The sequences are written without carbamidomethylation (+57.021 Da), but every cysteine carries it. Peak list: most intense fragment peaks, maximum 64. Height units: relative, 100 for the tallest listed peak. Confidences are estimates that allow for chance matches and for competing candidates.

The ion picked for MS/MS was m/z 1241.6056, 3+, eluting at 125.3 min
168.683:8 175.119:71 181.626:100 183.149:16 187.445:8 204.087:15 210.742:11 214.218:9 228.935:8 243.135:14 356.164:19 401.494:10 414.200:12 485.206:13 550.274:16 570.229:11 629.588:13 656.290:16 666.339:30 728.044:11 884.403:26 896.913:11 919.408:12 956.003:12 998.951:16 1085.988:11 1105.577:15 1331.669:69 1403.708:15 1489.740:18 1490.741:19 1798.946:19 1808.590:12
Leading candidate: [-17.0265]-QMLESSGDPLPLSDQDVEPVLSAPESLQNLFNNR [0.60]
Neutral mass: 3721.795 Da
Peak labels: 175.12 is y1; 550.27 is y4; 1105.58 is y9; 1331.67 is y11; 666.34 is y11^2+; 1489.74 is y13; 1798.95 is y16; 356.16 is b3; 485.21 is b4; 243.14 is int. LE; 656.29 is int. PLSDQD; 1490.74 is y13 isotope

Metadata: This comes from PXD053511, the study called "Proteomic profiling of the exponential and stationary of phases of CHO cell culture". The sample originates from Cricetulus griseus. Recorded for this sample: strain: CHO-K1GS (non-antibody producing); material: cell pellet; medium: CD FortiCHO with 4 mM L-glutamine; treatment: cycloheximide before harvest; dose: 100 µg/ml for 5 min; time: 96 h (exponential phase). Proteolysis: trypsin. MS/MS on Orbitrap Eclipse, fragmentation by HCD.